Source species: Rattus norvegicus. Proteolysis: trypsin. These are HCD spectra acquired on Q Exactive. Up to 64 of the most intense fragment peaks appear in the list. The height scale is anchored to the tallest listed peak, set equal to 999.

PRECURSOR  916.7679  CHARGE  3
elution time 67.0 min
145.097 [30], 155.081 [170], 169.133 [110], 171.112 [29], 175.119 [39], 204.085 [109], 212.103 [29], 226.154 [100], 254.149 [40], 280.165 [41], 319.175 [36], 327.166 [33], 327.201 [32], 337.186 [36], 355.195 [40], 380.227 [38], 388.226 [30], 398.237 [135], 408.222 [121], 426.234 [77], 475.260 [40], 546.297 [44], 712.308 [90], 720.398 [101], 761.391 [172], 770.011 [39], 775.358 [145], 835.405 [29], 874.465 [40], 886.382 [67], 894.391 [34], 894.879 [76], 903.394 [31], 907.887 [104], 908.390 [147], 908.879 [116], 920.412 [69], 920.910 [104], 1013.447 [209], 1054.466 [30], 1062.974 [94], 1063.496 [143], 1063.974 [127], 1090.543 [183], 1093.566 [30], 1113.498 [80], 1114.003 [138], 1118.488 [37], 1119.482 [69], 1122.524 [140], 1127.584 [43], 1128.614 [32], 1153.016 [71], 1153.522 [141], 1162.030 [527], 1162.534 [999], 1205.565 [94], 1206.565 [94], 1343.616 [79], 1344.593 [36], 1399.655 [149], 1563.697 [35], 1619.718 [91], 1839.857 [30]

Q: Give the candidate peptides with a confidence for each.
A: ATGPVPTVGEGYGYGHDSELSQASAAAR
Conf.: 99%

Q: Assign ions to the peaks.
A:
175.12 y1
388.23 y4
475.26 y5
546.30 y6
761.39 y8
874.47 y9
1090.54 y11
1205.57 y12
1399.66 y14
1619.72 y16
920.41 y18(2+)
1013.45 y20(2+)
1062.97 y21(2+)
1113.50 y22(2+)
1162.03 y23(2+)
327.17 b4
426.23 b5
1054.47 y21-17(2+)
1153.02 y23-18(2+)
1153.52 y23-17(2+)
155.08 b2-18
212.10 b3-18
408.22 b5-18
145.10 a2
398.24 a5
254.15 internal GPV
355.20 internal TGPV
920.91 y18(2+) iso1
1114.00 y22(2+) iso1
1162.53 y23(2+) iso1
1206.57 y12 iso1

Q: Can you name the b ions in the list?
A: b4 and b5.

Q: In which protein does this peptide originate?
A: RCG48334, isoform CRA_b (Rbm4, A6HYZ0), residues 315 to 342.